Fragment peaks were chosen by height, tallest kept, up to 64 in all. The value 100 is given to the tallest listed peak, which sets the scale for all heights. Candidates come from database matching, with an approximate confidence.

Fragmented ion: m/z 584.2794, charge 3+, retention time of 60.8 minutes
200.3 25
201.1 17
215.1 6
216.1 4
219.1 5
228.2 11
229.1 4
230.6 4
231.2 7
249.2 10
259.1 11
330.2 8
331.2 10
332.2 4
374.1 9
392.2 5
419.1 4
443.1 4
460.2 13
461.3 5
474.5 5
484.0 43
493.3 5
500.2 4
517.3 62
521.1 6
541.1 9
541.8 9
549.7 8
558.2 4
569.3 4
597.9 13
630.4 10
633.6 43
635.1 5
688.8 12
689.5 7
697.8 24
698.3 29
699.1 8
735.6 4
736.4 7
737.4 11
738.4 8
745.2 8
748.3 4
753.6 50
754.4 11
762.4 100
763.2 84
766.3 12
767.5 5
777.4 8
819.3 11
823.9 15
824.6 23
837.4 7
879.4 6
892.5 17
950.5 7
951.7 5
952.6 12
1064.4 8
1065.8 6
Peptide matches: {"NIEEAIDEYVDERR": 0.99}
Modified residues: none | Formula: C73H115N21O29 | Precursor mass error: -0.3 ppm | Share of listed intensity explained: 41% | Bonds covered: 9 of 13 | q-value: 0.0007
Peaks accounted for: [(331.2, "y2"), (460.2, "y3"), (837.4, "y6"), (484.0, "y7 2+"), (541.1, "y8 2+"), (597.9, "y9 2+"), (633.6, "y10 2+"), (698.3, "y11 2+"), (762.4, "y12 2+"), (228.2, "b2"), (558.2, "y4-NH3"), (1064.4, "y8-NH3"), (688.8, "y11-H2O 2+"), (753.6, "y12-H2O 2+"), (819.3, "y13 2+ or y6-H2O"), (461.3, "y3 M+1")]

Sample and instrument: Source organism: Arabidopsis thaliana. The sample: genotype: DCS5 overexpression (YFP tag); treatment: immunoprecipitation bait DCS5 (YFP tag). enzyme=trypsin. Spectra from Orbitrap Fusion, fragmentation method HCD. Fragments were measured at unit resolution, so match them within 0.5 m/z.